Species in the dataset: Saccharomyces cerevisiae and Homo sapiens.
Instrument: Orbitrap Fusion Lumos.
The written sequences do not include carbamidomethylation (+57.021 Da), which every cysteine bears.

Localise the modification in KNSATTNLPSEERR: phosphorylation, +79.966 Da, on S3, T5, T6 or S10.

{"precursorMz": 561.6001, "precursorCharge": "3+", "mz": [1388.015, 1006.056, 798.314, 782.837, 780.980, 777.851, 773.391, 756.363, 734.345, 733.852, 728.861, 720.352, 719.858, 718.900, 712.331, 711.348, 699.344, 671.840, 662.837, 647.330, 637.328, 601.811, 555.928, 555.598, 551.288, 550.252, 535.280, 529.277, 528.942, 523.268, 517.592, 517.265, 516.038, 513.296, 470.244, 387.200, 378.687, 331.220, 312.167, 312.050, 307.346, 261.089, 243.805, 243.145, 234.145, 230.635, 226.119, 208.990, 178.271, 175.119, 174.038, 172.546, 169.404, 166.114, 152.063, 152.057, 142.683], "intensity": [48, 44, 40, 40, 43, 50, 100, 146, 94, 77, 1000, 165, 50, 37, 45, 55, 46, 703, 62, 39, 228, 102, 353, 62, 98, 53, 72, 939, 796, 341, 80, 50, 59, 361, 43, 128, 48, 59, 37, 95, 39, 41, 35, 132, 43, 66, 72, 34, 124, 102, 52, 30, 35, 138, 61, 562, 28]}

S3, not T5, is consistent with y_10++ at 601.811 and y_11++ at 637.328. Compatible with y_9++ at 551.288, y_10++ at 601.811 and y_11++ at 637.328: S3. Not compatible: T6. With the modification on S3 there is a fit to y_6++ at 387.200, y_10++ at 601.811 and y_11++ at 637.328; with it on S10 there is not. The modification is on S3: KNS(+79.97)ATTNLPSEERR.

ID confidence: confident
Fragment assignments: 166.114 y_2++; 175.119 y_1; 226.119 b_2-NH3; 230.635 y_3++; 243.145 b_2; 312.167 b_3-H3PO4; 331.220 y_2; 378.687 y_6-NH3++; 387.200 y_6++; 528.942 prec-H3PO4+++; 529.277 prec-H3PO4+++ iso1; 551.288 y_9++; 555.598 prec-H2O+++; 555.928 prec-NH3+++; 601.811 y_10++; 637.328 y_11++; 671.840 y_12-H3PO4++; 699.344 b_7-H3PO4; 728.861 y_13-H3PO4++; 756.363 y_6-NH3; 773.391 y_6; 777.851 y_13++